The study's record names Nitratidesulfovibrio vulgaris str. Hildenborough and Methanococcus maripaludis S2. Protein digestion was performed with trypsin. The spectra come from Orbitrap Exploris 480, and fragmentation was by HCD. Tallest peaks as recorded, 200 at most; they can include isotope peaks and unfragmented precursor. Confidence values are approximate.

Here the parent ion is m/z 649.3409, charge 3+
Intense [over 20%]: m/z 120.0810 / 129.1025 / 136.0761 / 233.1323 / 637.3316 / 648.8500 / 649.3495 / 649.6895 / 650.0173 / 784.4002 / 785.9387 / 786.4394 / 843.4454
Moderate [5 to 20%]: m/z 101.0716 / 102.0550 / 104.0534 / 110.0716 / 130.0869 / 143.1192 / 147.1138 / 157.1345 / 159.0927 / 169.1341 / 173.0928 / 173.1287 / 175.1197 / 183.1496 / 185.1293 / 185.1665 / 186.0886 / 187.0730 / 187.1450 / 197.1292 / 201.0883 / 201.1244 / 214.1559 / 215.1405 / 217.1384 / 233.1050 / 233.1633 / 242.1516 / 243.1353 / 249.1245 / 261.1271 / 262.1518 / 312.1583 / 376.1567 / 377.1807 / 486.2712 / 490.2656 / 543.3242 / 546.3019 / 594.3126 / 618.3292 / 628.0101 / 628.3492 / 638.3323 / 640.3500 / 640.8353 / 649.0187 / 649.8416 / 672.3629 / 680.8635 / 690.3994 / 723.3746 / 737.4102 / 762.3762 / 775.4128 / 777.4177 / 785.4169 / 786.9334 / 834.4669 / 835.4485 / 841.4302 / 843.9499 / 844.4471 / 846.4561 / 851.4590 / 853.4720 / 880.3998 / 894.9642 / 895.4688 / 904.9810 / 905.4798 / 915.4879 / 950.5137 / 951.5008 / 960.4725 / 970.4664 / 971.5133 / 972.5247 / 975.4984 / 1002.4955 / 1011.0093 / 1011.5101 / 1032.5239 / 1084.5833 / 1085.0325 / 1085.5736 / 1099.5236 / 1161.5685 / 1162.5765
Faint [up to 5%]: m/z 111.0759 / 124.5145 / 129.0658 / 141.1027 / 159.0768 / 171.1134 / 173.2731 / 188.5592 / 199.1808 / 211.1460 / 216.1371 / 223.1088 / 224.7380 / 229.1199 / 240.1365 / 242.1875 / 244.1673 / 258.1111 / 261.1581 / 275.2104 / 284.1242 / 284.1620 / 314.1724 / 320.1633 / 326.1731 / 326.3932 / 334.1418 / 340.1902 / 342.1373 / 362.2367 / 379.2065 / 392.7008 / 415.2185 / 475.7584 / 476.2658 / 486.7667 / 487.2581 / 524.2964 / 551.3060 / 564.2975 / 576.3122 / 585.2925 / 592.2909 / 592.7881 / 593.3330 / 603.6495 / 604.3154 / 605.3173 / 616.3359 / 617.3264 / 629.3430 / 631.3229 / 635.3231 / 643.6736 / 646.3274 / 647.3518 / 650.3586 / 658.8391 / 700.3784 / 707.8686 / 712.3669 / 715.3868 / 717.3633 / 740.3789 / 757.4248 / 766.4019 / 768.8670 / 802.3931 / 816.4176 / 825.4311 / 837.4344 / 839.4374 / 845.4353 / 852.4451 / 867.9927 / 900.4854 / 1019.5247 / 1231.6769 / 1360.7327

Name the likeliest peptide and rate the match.
M[Oxidation]LDPIEFIHNASSISKK (99%)

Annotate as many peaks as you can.
y1 = 147.1138, y2 = 275.2104, y3 = 362.2367, y8 = 834.4669, y9 = 971.5133, y9++ = 486.2712, y11 = 1231.6769, y11++ = 616.3359, y12 = 1360.7327, y12++ = 680.8635, y13++ = 737.4102, y14++ = 785.9387, y14+++ = 524.2964, y15++ = 843.4454, b2 = 261.1271, b3 = 376.1567, b8 = 975.4984, y1-H2O = 129.1025, y1-NH3 = 130.0869, y12-NH3++ = 672.3629, y14-NH3++ = 777.4177, b2-CH4SO = 197.1292, b3-CH4SO = 312.1583, a2 = 233.1323, p-CH4SO+++ = 628.0101, p-NH3+++ = 643.6736, int LDP = 326.1731, int PIE = 340.1902, int PIEF = 487.2581, E immonium = 102.0550, M immonium = 104.0534, H immonium = 110.0716, F immonium = 120.0810, H immonium isotope = 111.0759, p-CH4SO+++ isotope = 628.3492, y14++ isotope = 786.4394, y15++ isotope = 843.9499, y15++ 2nd isotope = 844.4471, y9 isotope = 972.5247